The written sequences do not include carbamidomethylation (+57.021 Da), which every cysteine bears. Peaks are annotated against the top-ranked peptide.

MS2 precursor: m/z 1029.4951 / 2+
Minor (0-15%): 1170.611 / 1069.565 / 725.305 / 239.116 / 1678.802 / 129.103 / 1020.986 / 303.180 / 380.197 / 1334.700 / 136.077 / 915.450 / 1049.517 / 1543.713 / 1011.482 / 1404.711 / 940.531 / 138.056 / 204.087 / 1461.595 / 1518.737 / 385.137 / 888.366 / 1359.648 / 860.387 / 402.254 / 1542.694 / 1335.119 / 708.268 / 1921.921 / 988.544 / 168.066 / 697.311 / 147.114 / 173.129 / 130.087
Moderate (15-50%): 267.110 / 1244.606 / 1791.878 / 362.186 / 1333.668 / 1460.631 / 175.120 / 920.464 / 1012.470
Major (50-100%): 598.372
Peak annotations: 175.120 y1, 303.180 y2, 598.372 y5, 940.531 y8, 1069.565 y9, 1170.611 y10, 1333.668 y11, 1404.711 y12, 1518.737 y13, 1678.802 y14, 1791.878 y15, 267.110 b2, 380.197 b3, 725.305 b6, 888.366 b7, 1460.631 b12, 362.186 b3-H2O, 708.268 b6-NH3, 239.116 a2, 697.311 a6, 1020.986 p-NH3++, 136.077 imm. Y
Ranked matches:
1. HELCNAYTELNDPVVQR (confidence 0.99)
Molecular formula: C87H136N26O30S; Share of listed intensity explained: 68%; Backbone bonds with an ion: 11 of 16; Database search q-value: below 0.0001; Order not fixed by the main ion series: H1-E2, L10-D12, P13-V15

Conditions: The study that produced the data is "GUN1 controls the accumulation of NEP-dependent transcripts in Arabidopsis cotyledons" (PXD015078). The specimen is from Arabidopsis thaliana. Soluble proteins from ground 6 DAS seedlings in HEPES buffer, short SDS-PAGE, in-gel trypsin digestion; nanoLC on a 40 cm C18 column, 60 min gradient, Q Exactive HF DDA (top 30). Recorded for this sample: strain: Col-0; genotype: wild type; material: seedlings (cotyledons); treatment: lincomycin; time: 6 days after sowing; extract: soluble protein fraction. The proteins were cleaved with trypsin.